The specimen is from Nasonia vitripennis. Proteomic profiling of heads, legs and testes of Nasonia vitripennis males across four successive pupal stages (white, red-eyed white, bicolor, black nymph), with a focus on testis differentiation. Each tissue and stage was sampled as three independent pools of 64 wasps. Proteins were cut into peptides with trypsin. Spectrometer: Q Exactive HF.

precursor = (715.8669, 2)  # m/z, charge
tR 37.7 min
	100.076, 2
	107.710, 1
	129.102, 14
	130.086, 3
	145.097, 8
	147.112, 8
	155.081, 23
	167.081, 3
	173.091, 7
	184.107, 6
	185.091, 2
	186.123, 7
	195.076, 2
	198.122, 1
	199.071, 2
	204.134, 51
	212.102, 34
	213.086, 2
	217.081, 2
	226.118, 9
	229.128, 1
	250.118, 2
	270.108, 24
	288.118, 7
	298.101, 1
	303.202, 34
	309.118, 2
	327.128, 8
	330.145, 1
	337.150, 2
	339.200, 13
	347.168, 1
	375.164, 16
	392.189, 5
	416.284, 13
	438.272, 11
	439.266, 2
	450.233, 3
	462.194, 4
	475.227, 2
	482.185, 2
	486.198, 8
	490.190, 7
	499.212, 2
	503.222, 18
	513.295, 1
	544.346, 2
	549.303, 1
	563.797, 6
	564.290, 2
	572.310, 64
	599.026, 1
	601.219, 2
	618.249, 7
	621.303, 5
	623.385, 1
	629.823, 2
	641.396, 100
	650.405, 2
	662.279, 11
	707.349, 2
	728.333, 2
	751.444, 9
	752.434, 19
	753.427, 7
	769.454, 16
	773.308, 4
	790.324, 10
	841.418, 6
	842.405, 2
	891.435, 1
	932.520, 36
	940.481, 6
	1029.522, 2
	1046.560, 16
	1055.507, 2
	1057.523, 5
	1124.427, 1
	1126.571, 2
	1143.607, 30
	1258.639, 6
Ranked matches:
#1 ATDPNYQPQIVGK (confidence 99%)
Molecular formula: C63H99N17O21
Precursor mass error: -0.6 ppm
Explained intensity: 85%
Bonds covered: 11 of 12
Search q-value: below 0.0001
Protein match: Beta-ureidopropionase (100113520, A0A7M7G525)
Residues: 366-378
Taxon: Nasonia vitripennis
Measured neutral mass: 1429.719 Da
Order taken from the database: A1-T2
Peak assignments: 129.102 = y1-H2O; 130.086 = y1-NH3; 145.097 = a2; 147.112 = y1; 155.081 = b2-H2O; 173.091 = b2; 184.107 = int. PN-CO; 185.091 = int. DP-CO; 186.123 = y2-H2O; 198.122 = int. QP-CO; 199.071 = int. TD-H2O; 204.134 = y2; 212.102 = int. PN; 213.086 = int. DP; 217.081 = int. TD; 226.118 = int. QP; 270.108 = b3-H2O; 288.118 = b3; 303.202 = y3; 327.128 = int. DPN; 339.200 = int. PQI; 375.164 = int. PNY; 416.284 = y4; 438.272 = int. PQIV; 482.185 = b5-NH3; 490.190 = int. DPNY; 499.212 = b5; 503.222 = int. PNYQ; 544.346 = y5; 563.797 = y10-NH3^2; 572.310 = y10^2; 621.303 = y11-NH3^2; 629.823 = y11^2; 641.396 = y6; 662.279 = b6; 707.349 = p-NH3^2; 728.333 = int. PNYQPQ; 752.434 = y7-NH3; 769.454 = y7; 773.308 = b7-NH3; 932.520 = y8; 1046.560 = y9; 1143.607 = y10; 1258.639 = y11